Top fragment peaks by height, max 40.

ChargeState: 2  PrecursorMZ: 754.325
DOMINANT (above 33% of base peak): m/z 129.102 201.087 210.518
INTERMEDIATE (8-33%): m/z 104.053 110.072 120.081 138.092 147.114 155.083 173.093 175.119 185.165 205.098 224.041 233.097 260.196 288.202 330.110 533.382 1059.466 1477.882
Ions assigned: 147.114 (y1) | 260.196 (y2) | 1059.466 (y9) | 201.087 (b2) | 129.102 (y1-H2O) | 330.110 (b3-H2O) | 173.093 (a2) | 104.053 (imm(M)) | 120.081 (imm(F))
Proposed peptide: EAM[+15.9949]TGEDFGYMLK 90%
PTMs: oxidation on M3 | Chemical formula: C65H98N14O23S2 | Bonds covered: 4 of 12 | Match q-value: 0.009 | Source protein: N-acetyldiaminopimelate deacetylase (ykuR, O34916) | Species: Bacillus subtilis | Precursor neutral mass: 1506.635 Da | Residues whose order the peaks leave open: E1-A2, M3-T4, G5-M11

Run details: The sample comes from Bacillus subtilis subsp. subtilis str. 168. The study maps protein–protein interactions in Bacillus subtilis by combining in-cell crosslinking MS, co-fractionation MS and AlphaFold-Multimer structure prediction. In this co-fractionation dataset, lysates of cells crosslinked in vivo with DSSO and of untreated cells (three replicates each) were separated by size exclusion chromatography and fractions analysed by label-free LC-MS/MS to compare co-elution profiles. Conditions of this sample: strain: 168. Protease used: trypsin. Data acquired on Q Exactive.